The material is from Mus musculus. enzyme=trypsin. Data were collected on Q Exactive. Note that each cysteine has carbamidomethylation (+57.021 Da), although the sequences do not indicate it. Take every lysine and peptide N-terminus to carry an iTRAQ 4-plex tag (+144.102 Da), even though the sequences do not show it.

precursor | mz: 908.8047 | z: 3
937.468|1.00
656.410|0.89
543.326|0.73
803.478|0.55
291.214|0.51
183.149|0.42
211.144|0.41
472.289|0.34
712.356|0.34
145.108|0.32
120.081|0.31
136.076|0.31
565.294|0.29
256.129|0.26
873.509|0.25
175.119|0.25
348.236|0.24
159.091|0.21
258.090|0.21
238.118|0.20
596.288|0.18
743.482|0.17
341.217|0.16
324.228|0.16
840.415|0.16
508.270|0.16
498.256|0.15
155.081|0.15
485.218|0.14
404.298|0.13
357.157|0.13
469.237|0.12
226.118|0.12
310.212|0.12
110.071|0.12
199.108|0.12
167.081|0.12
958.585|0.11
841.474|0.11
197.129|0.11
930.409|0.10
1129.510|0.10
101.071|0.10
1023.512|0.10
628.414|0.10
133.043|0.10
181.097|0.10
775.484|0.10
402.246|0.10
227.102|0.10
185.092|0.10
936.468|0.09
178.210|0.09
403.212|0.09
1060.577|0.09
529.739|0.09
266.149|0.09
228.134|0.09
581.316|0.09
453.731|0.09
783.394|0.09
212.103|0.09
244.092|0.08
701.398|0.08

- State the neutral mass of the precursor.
  2723.392 Da; that is (m/z − 1.00728) times 3.

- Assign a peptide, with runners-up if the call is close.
  * VLDALFPCVQGGTTAIPGAFGCGK (confidence 99%)

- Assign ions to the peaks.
  101.071	Imm-Q
120.081	Imm-F
133.043	Imm-C(cam)
145.108	tag ion
155.081	int(PG)
183.149	int(IP-CO)
211.144	int(IP)
226.118	int(PGA)
228.134	int(VQ)
258.090	int(PC)
291.214	y1
348.236	y2
357.157	int(PCV)
469.237	y8^2
472.289	b3
485.218	int(PCVQ)
508.270	y3
543.326	b4
565.294	y4
628.414	a5
656.410	b5
712.356	y5
775.484	a6
783.394	y6
803.478	b6
840.415	y7
937.468	y8

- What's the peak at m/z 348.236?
  The signal at m/z 348.236 is annotated y2: the last 2 residues (GK), charge 1+.

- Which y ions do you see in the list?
  y1, y2, y3, y4, y5, y6, y7 and y8.

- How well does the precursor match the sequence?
  m/z calculated: 908.8079. Resulting error: -3.5 ppm.

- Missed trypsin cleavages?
  None were missed.